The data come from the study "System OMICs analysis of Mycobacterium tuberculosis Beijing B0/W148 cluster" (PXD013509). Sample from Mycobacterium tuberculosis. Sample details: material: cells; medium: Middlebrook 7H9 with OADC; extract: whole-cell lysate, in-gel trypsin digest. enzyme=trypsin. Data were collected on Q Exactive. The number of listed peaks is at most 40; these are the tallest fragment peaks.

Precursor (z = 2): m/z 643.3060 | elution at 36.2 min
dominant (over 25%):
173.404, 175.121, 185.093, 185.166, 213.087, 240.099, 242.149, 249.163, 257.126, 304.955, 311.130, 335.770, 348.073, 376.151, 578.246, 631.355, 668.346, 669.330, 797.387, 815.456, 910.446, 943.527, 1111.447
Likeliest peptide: DPYIETSAYAR (prob. 99%)
Formula: C57H84N14O20
Calculated mass: 1284.5986 Da
Mass error: -0.9 ppm
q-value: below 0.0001
Species: Mycobacterium tuberculosis
Order not fixed by the main ion series: D1-P2, T6-A10
Ion assignments:
y1 175.121
y6 668.346
y7 797.387
y8 910.446
b2 213.087
b3 376.151
a2 185.093